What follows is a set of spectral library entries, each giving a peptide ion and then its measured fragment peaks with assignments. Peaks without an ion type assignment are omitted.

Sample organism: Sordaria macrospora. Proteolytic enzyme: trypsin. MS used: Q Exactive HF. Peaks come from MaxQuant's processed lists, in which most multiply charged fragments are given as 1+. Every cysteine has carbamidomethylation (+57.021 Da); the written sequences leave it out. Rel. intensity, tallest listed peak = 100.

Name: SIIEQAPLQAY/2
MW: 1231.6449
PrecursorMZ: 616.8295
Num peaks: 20
86.097 89 imm(L/I)
101.072 31 imm(Q)
136.076 57 imm(Y)
173.129 66 a2+
182.081 100 y1+
201.124 56 b2+
253.119 51 y2+
296.197 8 b3-H2O+
314.208 16 b3+
339.204 53 int(PLQ)
363.165 16 y3-H2O+
371.192 14 int(IEQ)
410.241 32 int(QAPL)
442.231 12 int(IEQA)
443.248 8 b4+
571.303 12 b5+
591.319 24 y5+
624.338 10 b6-H2O+
625.327 7 b6-NH3+
642.343 29 b6+
Probability: 99%

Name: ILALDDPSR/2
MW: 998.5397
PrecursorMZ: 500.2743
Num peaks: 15
70.066 28 imm(P)
86.097 100 imm(L/I)
157.134 10 int(LA-CO)
175.120 18 y1+
185.129 7 int(LA)
199.181 51 a2+
227.176 28 b2+
298.213 9 b3+
342.178 3 y3-NH3+
359.204 51 y3+
474.231 11 y4+
589.260 9 y5+
702.344 11 y6+
773.381 39 y7+
886.461 6 y8+
Probability: 99%

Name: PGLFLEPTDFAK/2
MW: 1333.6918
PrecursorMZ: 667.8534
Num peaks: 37
120.081 32 imm(F)
127.087 11 a2+
129.103 11 y1-H2O+
130.087 9 y1-NH3+
147.113 16 y1+
155.082 100 b2+
218.151 10 y2+
233.166 15 int(LF-CO)
235.109 4 int(DF-CO)
240.171 13 a3+
243.134 4 int(LE)
261.160 15 int(LF)
263.103 9 int(DF)
268.166 84 b3+
296.123 4 int(PTD-H2O)
314.135 13 int(PTD)
318.181 6 int(GLF)
365.219 23 y3+
387.240 34 a4+
415.235 31 b4+
461.201 6 int(PTDF)
480.246 9 y4+
500.325 14 a5+
528.320 8 b5+
532.239 10 int(PTDFA)
581.295 4 y5+
629.367 3 a6+
657.363 12 b6+
660.338 7 y6-H2O+
678.348 94 y6+
789.379 21 y7-H2O+
807.391 28 y7+
920.475 37 y8+
970.486 4 b9+
1067.544 36 y9+
1180.629 8 y10+
1237.646 17 y11+
Probability: 99%